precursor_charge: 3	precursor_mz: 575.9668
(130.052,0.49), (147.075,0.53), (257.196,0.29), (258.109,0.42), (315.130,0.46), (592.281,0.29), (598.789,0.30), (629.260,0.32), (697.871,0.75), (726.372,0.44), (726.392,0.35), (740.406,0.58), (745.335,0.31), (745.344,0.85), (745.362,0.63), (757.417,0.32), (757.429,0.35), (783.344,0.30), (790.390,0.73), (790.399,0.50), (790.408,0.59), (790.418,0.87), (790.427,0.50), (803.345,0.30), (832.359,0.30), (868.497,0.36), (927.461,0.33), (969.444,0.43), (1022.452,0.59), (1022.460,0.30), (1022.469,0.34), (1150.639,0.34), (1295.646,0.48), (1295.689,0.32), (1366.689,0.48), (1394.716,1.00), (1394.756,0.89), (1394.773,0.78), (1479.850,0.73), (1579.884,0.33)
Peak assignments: 147.075 is y1 +Q | 757.429 is y7 | 783.344 is b8 | 969.444 is b10 +SV | 598.789 is b12++ +AR | 1295.646 is b13 +V | 1394.716 is b14 +V | 697.871 is b14++ | 726.372 is b15++ +G | 790.408 is b16++ +Q | 258.109 is y2-NH3 | 315.130 is y3-NH3 | 740.406 is y7-NH3 | 1022.469 is b11-H2O
Best match: GGNFAHQASVARVVGQQ (confidence 90%)
Modified residues: none; Calculated monoisotopic mass: 1724.8707 Da; Precursor mass error: +4.6 ppm; Bond coverage: 7 of 16; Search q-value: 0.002; Source protein: Tripeptidyl-peptidase 1 (TPP1, O14773); Protein positions: 248-264; Species: Homo sapiens; Observed mass: 1724.879 Da

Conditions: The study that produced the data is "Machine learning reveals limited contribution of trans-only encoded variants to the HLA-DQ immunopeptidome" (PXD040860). Derived from Homo sapiens. Sample details: run type: fraction series; strain: IHW09043; material: HLA-homozygous B lymphoblastoid cells; medium: RPMI with 15% fetal bovine serum and sodium pyruvate; extract: HLA-DQ-bound peptides (SPVL3 antibody affinity eluate); fraction: RP-HPLC fraction 18. Protease digestion: not performed. The mass spectrometer used for acquisition was TripleTOF 5600.